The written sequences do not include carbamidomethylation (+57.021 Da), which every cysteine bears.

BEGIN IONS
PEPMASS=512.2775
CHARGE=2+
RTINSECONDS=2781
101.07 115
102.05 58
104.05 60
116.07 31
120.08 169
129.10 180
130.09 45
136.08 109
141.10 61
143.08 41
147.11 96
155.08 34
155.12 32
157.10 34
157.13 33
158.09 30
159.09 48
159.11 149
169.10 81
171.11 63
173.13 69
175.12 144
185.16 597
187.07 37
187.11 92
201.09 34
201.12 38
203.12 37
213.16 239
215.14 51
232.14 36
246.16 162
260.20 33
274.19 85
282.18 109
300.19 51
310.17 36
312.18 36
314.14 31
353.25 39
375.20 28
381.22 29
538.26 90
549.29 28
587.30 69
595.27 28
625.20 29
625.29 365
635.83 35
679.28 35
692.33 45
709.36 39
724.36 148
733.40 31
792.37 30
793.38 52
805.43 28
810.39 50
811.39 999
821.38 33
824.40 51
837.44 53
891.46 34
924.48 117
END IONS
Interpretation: VLSVSYEAR
Conf.: almost certain, 99%
Formula: C45H74N12O15
Monoisotopic mass: 1022.5397 Da
Residues whose order the peaks leave open: none
Ion assignments:
* 175.12 = y1
* 246.16 = y2
* 375.20 = y3
* 538.26 = y4
* 625.29 = y5
* 724.36 = y6
* 811.39 = y7
* 924.48 = y8
* 213.16 = b2
* 300.19 = b3
* 158.09 = y1-17
* 793.38 = y7-18
* 282.18 = b3-18
* 185.16 = a2
* 159.11 = internal SV-28
* 169.10 = internal SV-18
* 173.13 = internal LS-28
* 187.11 = internal SV
* 201.09 = internal EA
* 201.12 = internal LS
* 102.05 = imm E
* 136.08 = imm Y

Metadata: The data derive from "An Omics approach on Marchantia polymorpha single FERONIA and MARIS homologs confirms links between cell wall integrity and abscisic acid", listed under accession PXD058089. The sample was prepared from Marchantia polymorpha. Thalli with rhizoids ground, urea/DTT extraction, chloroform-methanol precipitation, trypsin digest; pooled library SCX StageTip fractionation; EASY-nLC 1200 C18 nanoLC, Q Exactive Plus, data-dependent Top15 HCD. The sample: run type: fraction series; material: thallus with rhizoids; pooled conditions: Tak-1, Tak-2, Mpfer-1, Mpmri-1; extract: strong cation exchange fractionation; fraction: SCX fraction 6. Proteins were subjected to digestion with trypsin. The measurements used Q Exactive Plus as the mass spectrometer and HCD for fragmentation.